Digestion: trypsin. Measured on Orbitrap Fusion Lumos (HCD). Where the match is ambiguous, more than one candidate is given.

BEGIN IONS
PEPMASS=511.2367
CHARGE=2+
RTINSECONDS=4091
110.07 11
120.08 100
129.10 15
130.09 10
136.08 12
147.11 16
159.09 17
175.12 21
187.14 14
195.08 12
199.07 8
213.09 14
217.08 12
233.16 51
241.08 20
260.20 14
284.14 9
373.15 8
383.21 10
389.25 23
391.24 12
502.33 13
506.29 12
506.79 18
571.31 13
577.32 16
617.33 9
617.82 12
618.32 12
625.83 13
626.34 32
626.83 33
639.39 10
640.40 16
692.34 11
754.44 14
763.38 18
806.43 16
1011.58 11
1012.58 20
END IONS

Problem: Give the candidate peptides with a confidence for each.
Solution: EEADWMLK (confidence 99%)

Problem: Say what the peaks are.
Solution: 147.11 [y1+], 260.20 [y2+], 391.24 [y3+], 577.32 [y4+], 692.34 [y5+], 763.38 [y6+], 129.10 [y1-H2O+], 130.09 [y1-NH3+], 241.08 [b2-H2O+], 159.09 [W immonium]